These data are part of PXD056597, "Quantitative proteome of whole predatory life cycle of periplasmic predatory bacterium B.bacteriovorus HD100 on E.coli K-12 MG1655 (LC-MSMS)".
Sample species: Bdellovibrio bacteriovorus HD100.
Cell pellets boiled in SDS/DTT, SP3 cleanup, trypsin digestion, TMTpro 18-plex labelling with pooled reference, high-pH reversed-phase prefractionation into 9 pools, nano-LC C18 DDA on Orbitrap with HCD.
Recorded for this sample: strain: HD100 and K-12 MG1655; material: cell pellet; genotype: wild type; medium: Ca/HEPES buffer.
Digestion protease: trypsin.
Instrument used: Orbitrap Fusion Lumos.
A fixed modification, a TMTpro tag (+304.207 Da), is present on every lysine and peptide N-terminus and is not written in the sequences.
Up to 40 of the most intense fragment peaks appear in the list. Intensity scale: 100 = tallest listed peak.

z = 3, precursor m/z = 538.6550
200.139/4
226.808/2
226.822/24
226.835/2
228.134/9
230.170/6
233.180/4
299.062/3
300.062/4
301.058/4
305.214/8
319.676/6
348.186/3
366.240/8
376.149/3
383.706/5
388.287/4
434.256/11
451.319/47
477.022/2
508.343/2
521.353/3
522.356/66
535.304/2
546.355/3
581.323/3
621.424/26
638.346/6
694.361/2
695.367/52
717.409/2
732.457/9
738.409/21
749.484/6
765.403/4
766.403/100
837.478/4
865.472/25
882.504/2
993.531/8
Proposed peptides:
1) EFGGAVQVAK (very high, 99%)
Modified residues: only the fixed ones; Elemental formula: C61[13C]14H122N14[15N]4O20; Calculated monoisotopic mass: 1612.9434 Da; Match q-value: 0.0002; From protein: Outer membrane lipoprotein carrier protein (lolA, Q6MGT0); Taxon: Bdellovibrio bacteriovorus; Observed mass: 1612.943 Da
Annotation:
y1: 451.319
y2: 522.356
y3: 621.424
y4: 749.484
b1: 434.256
b2: 581.323
b3: 638.346
b4: 695.367
b5: 766.403
b6: 865.472
b7: 993.531
y4-17: 732.457
a5: 738.409
a6: 837.478
internal VQ-28: 200.139
internal VQ: 228.134
cleaved tag: 305.214